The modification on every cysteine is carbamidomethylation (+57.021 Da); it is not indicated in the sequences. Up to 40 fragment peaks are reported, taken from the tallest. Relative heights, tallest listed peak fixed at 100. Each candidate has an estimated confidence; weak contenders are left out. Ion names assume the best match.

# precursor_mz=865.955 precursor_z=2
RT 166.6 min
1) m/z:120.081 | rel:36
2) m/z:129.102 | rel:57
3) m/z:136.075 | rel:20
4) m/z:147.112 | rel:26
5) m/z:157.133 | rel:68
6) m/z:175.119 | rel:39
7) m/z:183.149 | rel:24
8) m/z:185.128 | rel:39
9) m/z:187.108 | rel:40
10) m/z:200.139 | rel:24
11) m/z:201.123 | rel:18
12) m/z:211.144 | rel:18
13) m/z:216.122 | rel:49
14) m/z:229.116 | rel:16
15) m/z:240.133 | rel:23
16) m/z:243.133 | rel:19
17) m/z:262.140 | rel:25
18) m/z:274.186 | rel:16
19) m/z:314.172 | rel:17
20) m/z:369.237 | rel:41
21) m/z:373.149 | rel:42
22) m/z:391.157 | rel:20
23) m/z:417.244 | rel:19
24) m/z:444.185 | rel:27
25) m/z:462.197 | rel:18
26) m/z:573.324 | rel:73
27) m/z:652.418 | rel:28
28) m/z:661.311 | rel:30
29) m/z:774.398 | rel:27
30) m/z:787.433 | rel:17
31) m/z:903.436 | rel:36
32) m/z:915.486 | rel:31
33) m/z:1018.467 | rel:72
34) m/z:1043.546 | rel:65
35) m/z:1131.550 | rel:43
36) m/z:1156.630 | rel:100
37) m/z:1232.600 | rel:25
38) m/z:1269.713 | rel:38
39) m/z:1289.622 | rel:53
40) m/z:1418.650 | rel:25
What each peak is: 175.119 is y(1), 417.244 is y(3), 787.433 is y(6), 915.486 is y(7), 1043.546 is y(8), 1156.630 is y(9), 1269.713 is y(10), 391.157 is b(3), 462.197 is b(4), 373.149 is b(3)-18, 444.185 is b(4)-18, 120.081 is imm(F)
Candidates, best first: {"EFNALLQQQEILER": "confident, 99%"}
Modified residues: none; Elemental formula: C76H123N21O25; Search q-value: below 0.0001; Source protein: Periplakin isoform X1 (ppl, A0AC58IPA3); Protein positions: 1487-1500; Organism: Danio rerio; Order not fixed by the main ion series: E1-N3, Q9-I11, L12-E13
Apparently also in the isolation window: AIEEGTLDEIEEEVR, 2+, precursor 866.41. Ions: 185.128 is b(2), 274.186 is y(2), 314.172 is b(3), 661.311 is y(5), 774.398 is y(6), 903.436 is y(7), 1018.467 is y(8), 1131.550 is y(9), 1232.600 is y(10), 1289.622 is y(11)

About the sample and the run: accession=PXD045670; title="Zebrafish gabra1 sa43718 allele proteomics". Derived from Danio rerio. Recorded for this sample: material: whole brain homogenate. Enzymatic digestion was performed using trypsin. For these measurements the instrument was Q Exactive.